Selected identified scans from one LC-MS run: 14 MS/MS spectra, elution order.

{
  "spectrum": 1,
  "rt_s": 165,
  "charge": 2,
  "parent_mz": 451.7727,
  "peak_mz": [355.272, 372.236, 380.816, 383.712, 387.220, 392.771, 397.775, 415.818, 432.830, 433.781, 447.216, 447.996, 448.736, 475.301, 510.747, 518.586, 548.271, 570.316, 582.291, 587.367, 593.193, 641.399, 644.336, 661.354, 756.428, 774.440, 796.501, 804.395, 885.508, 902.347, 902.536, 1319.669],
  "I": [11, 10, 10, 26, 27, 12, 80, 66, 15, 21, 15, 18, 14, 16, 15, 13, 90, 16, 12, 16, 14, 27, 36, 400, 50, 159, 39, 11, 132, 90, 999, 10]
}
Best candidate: KILTGGADK (very strong, 99%)
Share of listed intensity explained: 71%; Backbone bonds with an ion: 6 of 8; Order not shown by the fragments: G5-A7
Peaks accounted for: {"y5": 447.216, "y6": 548.271, "y7": 661.354, "y8": 774.440, "b3": 355.272, "b7": 641.399, "b8": 756.428, "prec": 902.536}

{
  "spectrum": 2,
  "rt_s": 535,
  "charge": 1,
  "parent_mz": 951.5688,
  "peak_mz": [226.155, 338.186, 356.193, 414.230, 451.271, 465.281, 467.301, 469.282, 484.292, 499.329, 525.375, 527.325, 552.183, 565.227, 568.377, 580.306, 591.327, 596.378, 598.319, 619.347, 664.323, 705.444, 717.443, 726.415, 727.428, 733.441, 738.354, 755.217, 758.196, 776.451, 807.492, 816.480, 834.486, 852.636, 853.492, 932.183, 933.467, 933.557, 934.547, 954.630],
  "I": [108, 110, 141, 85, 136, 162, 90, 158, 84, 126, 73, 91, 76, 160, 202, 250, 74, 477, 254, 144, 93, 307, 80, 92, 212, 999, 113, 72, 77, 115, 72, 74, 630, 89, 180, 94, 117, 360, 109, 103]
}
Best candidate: PKKEIHTV (very strong, 99%)
Share of listed intensity explained: 67%; Backbone bonds with an ion: 6 of 7; Order not shown by the fragments: P1-K2
Peaks accounted for: {"y3": 356.193, "y4": 469.282, "y5": 598.319, "y6": 726.415, "b2": 226.155, "b5": 596.378, "b6": 733.441, "b7": 834.486, "y3-H2O": 338.186, "y4-H2O": 451.271, "y5-H2O": 580.306, "b4-H2O": 465.281, "b7-H2O": 816.480, "a5": 568.377, "a6": 705.444, "prec-H2O": 933.557, "prec-NH3": 934.547, "internal KKEI": 499.329}

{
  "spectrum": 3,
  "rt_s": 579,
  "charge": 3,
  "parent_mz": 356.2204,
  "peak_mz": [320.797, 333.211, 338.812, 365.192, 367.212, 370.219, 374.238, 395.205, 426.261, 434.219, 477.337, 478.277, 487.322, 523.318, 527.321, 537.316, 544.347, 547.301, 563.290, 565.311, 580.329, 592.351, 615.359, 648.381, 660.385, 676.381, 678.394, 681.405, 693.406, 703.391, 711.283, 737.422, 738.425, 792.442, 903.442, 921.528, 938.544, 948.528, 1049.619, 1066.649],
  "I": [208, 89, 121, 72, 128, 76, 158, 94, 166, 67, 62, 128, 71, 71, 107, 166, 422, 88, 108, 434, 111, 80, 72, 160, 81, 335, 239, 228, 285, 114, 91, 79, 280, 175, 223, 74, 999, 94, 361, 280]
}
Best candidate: KSLGHGLINK (very strong, 99%)
Share of listed intensity explained: 53%; Backbone bonds with an ion: 7 of 9; Order not shown by the fragments: I8-K10
Peaks accounted for: {"y3": 374.238, "y4": 487.322, "y5": 544.347, "y6": 681.405, "y7": 738.425, "y8^2": 426.261, "y9": 938.544, "b6": 580.329, "b7": 693.406, "y5-NH3": 527.321, "y9-NH3": 921.528, "b6-NH3": 563.290, "b7-NH3": 676.381, "prec": 1066.649, "internal LGHG": 365.192, "internal SLGH": 395.205}

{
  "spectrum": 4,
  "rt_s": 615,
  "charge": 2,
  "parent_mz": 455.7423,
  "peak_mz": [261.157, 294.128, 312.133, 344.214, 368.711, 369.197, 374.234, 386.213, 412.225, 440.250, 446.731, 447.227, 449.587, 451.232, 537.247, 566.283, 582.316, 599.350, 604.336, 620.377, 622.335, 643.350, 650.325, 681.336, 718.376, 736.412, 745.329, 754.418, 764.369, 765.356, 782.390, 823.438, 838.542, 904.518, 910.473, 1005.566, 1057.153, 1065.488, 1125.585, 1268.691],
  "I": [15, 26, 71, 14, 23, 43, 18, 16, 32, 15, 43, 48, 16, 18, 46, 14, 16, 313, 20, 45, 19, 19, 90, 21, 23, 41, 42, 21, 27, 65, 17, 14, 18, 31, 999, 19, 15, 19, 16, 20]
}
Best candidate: SSHPQINK (very strong, 99%)
Share of listed intensity explained: 77%; Backbone bonds with an ion: 6 of 7; Order not shown by the fragments: P4-Q5
Peaks accounted for: {"y2": 261.157, "y3": 374.234, "y5": 599.350, "y6": 736.412, "y6^2": 368.711, "y7": 823.438, "y7^2": 412.225, "b3": 312.133, "b5": 537.247, "b6": 650.325, "b7": 764.369, "y5-NH3": 582.316, "b3-H2O": 294.128, "a6": 622.335, "prec-H2O^2": 446.731, "prec-NH3^2": 447.227, "prec": 910.473}

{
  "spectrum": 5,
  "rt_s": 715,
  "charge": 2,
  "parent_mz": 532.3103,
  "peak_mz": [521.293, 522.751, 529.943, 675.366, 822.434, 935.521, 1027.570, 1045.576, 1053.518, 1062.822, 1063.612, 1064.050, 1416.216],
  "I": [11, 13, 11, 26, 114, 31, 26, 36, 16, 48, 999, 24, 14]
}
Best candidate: KIFSGRKPM (strong, 90%)
Share of listed intensity explained: 85%; Backbone bonds with an ion: 3 of 8; Order not shown by the fragments: S4-M9
Peaks accounted for: {"y6": 675.366, "y7": 822.434, "y8": 935.521, "prec": 1063.612}

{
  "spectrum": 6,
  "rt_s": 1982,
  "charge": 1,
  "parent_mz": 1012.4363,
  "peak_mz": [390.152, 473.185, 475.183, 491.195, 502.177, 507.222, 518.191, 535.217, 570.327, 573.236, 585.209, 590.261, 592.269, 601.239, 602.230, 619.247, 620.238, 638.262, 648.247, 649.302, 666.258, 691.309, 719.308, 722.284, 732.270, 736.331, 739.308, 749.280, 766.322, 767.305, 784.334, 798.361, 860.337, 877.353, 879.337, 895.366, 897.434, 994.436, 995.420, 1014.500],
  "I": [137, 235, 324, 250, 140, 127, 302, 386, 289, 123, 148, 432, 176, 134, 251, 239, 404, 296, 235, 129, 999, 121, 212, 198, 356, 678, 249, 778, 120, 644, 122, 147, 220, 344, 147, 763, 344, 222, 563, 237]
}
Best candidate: FESGNMTQV (very strong, 99%)
Share of listed intensity explained: 51%; Backbone bonds with an ion: 6 of 8; Order not shown by the fragments: F1-E2, G4-N5
Peaks accounted for: {"y6": 649.302, "y7": 736.331, "b5": 535.217, "b6": 666.258, "b7": 767.305, "b8": 895.366, "y7-NH3": 719.308, "b5-NH3": 518.191, "b6-H2O": 648.247, "b8-H2O": 877.353, "a5": 507.222, "a6": 638.262, "a7": 739.308, "prec-H2O": 994.436, "prec-NH3": 995.420, "internal SGNM": 390.152}

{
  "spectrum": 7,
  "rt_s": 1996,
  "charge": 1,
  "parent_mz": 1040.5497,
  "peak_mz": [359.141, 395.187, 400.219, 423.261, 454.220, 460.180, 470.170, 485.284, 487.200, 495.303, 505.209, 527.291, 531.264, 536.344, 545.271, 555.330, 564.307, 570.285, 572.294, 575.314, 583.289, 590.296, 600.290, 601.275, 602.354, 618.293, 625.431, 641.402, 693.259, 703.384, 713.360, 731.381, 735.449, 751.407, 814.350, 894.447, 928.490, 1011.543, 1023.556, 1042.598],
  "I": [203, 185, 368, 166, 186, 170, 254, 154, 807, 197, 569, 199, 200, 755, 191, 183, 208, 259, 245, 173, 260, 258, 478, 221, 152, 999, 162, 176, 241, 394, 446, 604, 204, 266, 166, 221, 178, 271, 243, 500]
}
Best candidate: SMSAQLLYK (very strong, 99%)
Share of listed intensity explained: 55%; Backbone bonds with an ion: 5 of 8; Order not shown by the fragments: S1-S3, A4-Q5
Peaks accounted for: {"y3": 423.261, "y4": 536.344, "y6": 735.449, "b5": 505.209, "b6": 618.293, "b7": 731.381, "b8": 894.447, "b4-H2O": 359.141, "b5-H2O": 487.200, "b6-H2O": 600.290, "b6-NH3": 601.275, "b7-H2O": 713.360, "a6": 590.296, "a7": 703.384, "internal SAQL": 400.219}

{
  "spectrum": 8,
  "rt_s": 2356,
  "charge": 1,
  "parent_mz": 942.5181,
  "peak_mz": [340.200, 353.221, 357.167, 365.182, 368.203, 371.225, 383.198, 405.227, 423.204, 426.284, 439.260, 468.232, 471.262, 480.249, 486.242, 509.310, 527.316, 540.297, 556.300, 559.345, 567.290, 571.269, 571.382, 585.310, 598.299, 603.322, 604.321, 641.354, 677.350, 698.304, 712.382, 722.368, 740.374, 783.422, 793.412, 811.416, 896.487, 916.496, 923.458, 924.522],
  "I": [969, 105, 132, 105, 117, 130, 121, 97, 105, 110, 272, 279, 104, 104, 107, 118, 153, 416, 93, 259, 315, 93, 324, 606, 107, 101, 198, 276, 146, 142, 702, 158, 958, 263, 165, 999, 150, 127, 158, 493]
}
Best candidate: GLMTTVHAI (very strong, 99%)
Share of listed intensity explained: 62%; Backbone bonds with an ion: 6 of 8; Order not shown by the fragments: G1-M3
Peaks accounted for: {"y3": 340.200, "y4": 439.260, "y5": 540.297, "y6": 641.354, "b6": 603.322, "b7": 740.374, "b8": 811.416, "b5-H2O": 486.242, "b6-H2O": 585.310, "b7-H2O": 722.368, "b8-H2O": 793.412, "a7": 712.382, "a8": 783.422, "prec-H2O": 924.522}

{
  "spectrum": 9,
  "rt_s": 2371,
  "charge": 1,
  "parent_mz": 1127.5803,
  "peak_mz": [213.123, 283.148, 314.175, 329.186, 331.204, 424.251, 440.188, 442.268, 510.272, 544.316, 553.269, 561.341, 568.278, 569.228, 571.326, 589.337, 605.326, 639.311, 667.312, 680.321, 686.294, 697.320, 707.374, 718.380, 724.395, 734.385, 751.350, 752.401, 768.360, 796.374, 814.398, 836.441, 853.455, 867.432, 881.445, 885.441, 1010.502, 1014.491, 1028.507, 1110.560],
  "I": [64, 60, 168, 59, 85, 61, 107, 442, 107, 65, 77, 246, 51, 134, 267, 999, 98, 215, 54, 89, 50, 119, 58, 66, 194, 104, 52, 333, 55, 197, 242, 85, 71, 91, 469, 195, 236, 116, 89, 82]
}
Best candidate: IEAKFYEEV (very strong, 99%)
Share of listed intensity explained: 73%; Backbone bonds with an ion: 8 of 8; Order not shown by the fragments: none
Peaks accounted for: {"y5": 686.294, "y6": 814.398, "y7": 885.441, "y8": 1014.491, "b3": 314.175, "b4": 442.268, "b5": 589.337, "b6": 752.401, "b7": 881.445, "b8": 1010.502, "y7-H2O": 867.432, "b4-H2O": 424.251, "b5-H2O": 571.326, "b6-H2O": 734.385, "a5": 561.341, "a7": 853.455, "prec-NH3": 1110.560, "internal EAK": 329.186, "internal FYE": 440.188, "internal AKFY": 510.272, "internal KFYE": 568.278, "internal FYEE": 569.228}

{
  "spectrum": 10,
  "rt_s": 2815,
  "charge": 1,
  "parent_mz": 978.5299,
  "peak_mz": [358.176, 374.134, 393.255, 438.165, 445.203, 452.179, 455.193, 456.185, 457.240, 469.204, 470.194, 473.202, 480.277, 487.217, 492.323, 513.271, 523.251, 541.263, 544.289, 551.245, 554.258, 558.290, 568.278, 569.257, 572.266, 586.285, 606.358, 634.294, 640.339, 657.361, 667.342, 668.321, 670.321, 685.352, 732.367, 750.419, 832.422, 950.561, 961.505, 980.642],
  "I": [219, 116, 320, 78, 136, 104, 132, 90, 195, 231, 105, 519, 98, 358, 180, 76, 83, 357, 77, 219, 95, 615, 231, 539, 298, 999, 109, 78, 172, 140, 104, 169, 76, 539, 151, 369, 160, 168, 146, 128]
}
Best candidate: LDGSNVVFK (very strong, 99%)
Share of listed intensity explained: 63%; Backbone bonds with an ion: 6 of 8; Order not shown by the fragments: L1-D2, G3-S4
Peaks accounted for: {"y3": 393.255, "y4": 492.323, "y5": 606.358, "y7": 750.419, "b5": 487.217, "b6": 586.285, "b7": 685.352, "b8": 832.422, "b5-H2O": 469.204, "b5-NH3": 470.194, "b6-H2O": 568.278, "b6-NH3": 569.257, "b7-H2O": 667.342, "b7-NH3": 668.321, "a6": 558.290, "a7": 657.361, "prec-NH3": 961.505, "internal GSNV": 358.176, "internal DGSN": 374.134}

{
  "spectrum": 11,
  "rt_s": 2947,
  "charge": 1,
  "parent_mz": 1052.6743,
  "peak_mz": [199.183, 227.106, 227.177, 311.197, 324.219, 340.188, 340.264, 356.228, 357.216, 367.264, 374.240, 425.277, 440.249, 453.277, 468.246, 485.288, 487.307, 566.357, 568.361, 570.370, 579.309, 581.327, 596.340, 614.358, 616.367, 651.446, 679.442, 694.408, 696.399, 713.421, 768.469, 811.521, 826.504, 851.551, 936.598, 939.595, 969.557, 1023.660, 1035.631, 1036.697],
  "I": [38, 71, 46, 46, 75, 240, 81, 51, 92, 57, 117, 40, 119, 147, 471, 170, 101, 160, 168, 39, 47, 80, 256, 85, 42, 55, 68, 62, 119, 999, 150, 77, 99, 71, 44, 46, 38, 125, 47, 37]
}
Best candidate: IIIPEIQKV (very strong, 99%)
Share of listed intensity explained: 64%; Backbone bonds with an ion: 6 of 8; Order not shown by the fragments: Q7-V9
Peaks accounted for: {"y3": 374.240, "y5": 616.367, "y6": 713.421, "y7": 826.504, "y8": 939.595, "b2": 227.177, "b3": 340.264, "b5": 566.357, "b6": 679.442, "y3-H2O": 356.228, "y6-NH3": 696.399, "a2": 199.183, "a6": 651.446, "internal PE": 227.106, "internal IPE": 340.188, "internal IIPE": 453.277, "internal PEIQ": 468.246, "internal PEIQK": 596.340}

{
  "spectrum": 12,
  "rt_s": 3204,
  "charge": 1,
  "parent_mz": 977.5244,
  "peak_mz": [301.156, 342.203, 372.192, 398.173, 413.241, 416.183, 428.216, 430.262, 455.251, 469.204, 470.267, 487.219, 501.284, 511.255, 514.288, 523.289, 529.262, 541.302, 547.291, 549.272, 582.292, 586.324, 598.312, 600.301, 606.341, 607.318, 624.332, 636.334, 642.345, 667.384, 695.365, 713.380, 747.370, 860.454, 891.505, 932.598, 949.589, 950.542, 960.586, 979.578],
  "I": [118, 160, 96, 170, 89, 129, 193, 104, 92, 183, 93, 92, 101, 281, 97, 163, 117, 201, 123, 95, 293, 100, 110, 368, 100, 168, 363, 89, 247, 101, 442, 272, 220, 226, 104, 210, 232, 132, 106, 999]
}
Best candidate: ILDAQTAFV (strong, 90%)
Share of listed intensity explained: 38%; Backbone bonds with an ion: 6 of 8; Order not shown by the fragments: I1-D3
Peaks accounted for: {"y6": 636.334, "b3": 342.203, "b4": 413.241, "b5": 541.302, "b6": 642.345, "b7": 713.380, "b8": 860.454, "y5-H2O": 547.291, "b5-H2O": 523.289, "b6-H2O": 624.332, "b7-H2O": 695.365, "internal AQT": 301.156, "internal AQTA": 372.192, "internal DAQT": 416.183, "internal LDAQ": 428.216}

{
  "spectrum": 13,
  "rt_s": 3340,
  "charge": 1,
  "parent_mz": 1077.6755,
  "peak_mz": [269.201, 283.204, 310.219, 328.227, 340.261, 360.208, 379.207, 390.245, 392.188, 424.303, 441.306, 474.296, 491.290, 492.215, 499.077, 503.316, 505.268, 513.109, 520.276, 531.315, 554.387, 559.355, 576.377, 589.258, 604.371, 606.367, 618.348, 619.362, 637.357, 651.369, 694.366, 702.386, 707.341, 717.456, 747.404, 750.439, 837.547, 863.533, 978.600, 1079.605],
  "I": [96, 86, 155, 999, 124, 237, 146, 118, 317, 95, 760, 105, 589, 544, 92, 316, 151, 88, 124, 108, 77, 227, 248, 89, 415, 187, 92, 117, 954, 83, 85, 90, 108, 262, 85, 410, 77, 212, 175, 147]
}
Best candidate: TLIIYLDKV (very strong, 99%)
Share of listed intensity explained: 60%; Backbone bonds with an ion: 5 of 8; Order not shown by the fragments: T1-L2, D7-V9
Peaks accounted for: {"y4": 474.296, "y5": 637.357, "y6": 750.439, "y7": 863.533, "b3": 328.227, "b4": 441.306, "b5": 604.371, "b6": 717.456, "y5-H2O": 619.362, "a5": 576.377, "internal LII": 340.261, "internal IIY": 390.245, "internal YLD": 392.188, "internal LIIY": 503.316, "internal IYLD": 505.268, "internal YLDK": 520.276}

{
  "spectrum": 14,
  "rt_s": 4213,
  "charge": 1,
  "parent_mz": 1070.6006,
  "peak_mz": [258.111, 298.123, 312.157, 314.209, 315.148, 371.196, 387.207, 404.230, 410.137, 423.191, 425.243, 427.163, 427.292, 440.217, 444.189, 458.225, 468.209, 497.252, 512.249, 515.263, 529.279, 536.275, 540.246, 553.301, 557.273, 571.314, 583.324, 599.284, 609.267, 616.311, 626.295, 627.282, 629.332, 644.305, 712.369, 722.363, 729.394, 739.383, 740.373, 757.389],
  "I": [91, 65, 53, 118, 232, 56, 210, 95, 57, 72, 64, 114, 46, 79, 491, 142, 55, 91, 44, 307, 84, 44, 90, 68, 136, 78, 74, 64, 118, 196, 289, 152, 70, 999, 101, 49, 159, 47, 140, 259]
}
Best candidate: SLWQEIPVV (very strong, 99%)
Share of listed intensity explained: 68%; Backbone bonds with an ion: 4 of 8; Order not shown by the fragments: S1-W3, P7-V9
Peaks accounted for: {"y3": 314.209, "y4": 427.292, "b3": 387.207, "b4": 515.263, "b5": 644.305, "b6": 757.389, "b4-H2O": 497.252, "b5-H2O": 626.295, "b5-NH3": 627.282, "b6-H2O": 739.383, "a5": 616.311, "a6": 729.394, "internal QE": 258.111, "internal WQ": 315.148, "internal QEI": 371.196, "internal WQE": 444.189, "internal LWQE": 557.273}

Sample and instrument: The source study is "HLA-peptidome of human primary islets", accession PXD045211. The biological material was derived from Homo sapiens. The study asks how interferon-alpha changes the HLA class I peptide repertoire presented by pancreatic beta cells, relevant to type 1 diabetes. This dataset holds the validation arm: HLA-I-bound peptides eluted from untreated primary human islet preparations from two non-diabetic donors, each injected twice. Conditions of this sample: material: pancreatic islets; clinical group: non-diabetic donor; treatment: none (untreated); extract: HLA class I-bound peptides (W6/32 immunoprecipitation). The peptides under study were measured in the absence of a protease digestion step. The instrument in this experiment was timsTOF SCP.